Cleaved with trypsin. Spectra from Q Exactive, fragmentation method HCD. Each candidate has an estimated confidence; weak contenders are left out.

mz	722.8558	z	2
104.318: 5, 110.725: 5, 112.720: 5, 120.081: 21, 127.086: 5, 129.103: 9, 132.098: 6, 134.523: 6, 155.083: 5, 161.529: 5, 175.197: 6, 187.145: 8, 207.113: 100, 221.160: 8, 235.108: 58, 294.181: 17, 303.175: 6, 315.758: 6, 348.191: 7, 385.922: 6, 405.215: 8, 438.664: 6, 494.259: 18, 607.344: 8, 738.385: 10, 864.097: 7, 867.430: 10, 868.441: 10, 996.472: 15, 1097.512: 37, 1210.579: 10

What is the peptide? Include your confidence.
* SFLTEEMIAEFK (confidence 0.99)

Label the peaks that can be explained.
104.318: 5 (?), 110.725: 5 (?), 112.720: 5 (?), 120.081: 21 (immonium F), 127.086: 5 (?), 129.103: 9 (y1-H2O), 132.098: 6 (?), 134.523: 6 (?), 155.083: 5 (?), 161.529: 5 (?), 175.197: 6 (?), 187.145: 8 (?), 207.113: 100 (a2), 221.160: 8 (?), 235.108: 58 (b2), 294.181: 17 (y2), 303.175: 6 (?), 315.758: 6 (?), 348.191: 7 (b3), 385.922: 6 (?), 405.215: 8 (y3-H2O), 438.664: 6 (?), 494.259: 18 (y4), 607.344: 8 (y5), 738.385: 10 (y6), 864.097: 7 (?), 867.430: 10 (y7), 868.441: 10 (?), 996.472: 15 (y8), 1097.512: 37 (y9), 1210.579: 10 (?)

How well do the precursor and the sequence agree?
Compared with the calculated m/z (722.8551), the error amounts to +1.0 ppm.

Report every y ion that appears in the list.
y2, y4, y5, y6, y7, y8 and y9.